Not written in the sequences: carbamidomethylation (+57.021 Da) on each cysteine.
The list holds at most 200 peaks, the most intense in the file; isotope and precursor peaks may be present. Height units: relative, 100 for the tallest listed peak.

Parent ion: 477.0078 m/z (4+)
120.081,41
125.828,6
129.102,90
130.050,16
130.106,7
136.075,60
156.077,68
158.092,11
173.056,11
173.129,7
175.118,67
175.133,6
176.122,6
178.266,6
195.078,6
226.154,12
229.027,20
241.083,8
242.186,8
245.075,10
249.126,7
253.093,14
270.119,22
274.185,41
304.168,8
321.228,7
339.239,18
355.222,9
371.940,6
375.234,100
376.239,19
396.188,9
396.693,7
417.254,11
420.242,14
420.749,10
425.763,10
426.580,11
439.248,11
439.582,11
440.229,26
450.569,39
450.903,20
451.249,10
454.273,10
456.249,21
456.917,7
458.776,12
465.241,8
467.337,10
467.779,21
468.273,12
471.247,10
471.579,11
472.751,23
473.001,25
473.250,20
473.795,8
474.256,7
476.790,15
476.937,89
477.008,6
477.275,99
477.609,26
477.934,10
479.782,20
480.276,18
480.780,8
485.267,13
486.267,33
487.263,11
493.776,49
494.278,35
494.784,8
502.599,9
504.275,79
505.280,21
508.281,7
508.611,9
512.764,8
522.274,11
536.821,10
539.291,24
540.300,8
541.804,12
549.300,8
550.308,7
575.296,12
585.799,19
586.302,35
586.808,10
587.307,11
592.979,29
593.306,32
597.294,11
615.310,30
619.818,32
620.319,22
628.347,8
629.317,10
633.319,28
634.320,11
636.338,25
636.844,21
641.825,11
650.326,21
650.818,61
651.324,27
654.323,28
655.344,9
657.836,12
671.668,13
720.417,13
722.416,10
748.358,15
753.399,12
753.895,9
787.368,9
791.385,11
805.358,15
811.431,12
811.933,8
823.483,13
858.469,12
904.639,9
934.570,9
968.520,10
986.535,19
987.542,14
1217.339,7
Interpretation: KGNRPAILTYHDVGLNH (0.99)
Modified residues: none | Theoretical neutral mass: 1904.0017 Da | Precursor error: +0.2 ppm | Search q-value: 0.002 | From protein: Protein NDRG4 (NDRG4, Q9ULP0) | Protein's organism: Homo sapiens | Neutral mass: 1904.002 Da
Interpreted peaks: 136.075 (Imm-Y), 156.077 (y1), 253.093 (y2-17), 270.119 (y2), 304.168 (b6-17^2), 396.188 (y7^2), 396.693 (y7^2 13C), 417.254 (b8-17^2), 425.763 (b8^2), 439.248 (b4-17), 440.229 (y4), 456.249 (b12^3), 467.779 (b9-17^2), 472.751 (parent-17^4), 473.001 (parent-17^4 13C), 473.250 (parent-17^4 13C2), 477.008 (parent^4), 508.281 (b14^3), 508.611 (b14^3 13C), 522.274 (y5-17), 539.291 (y5), 549.300 (b10-17^2), 592.979 (y16^3), 654.323 (y6), 720.417 (b7-17), 753.399 (b14-17^2), 753.895 (b14-17^2 13C), 791.385 (y7)
Likely interfering peptide: KPIKPM(ox)QFLGDEETVR [z=4] - 175.118 (y1), 226.154 (b2), 339.239 (b3), 375.234 (y3), 467.337 (b4), 633.319 (y5)

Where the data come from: The sample analysed here came from Homo sapiens. The sample: material: frontal cortex; clinical group: Alzheimer's disease. The protein sample was treated with Lys-N for digestion. Fragmentation: HCD; instrument: Orbitrap Eclipse.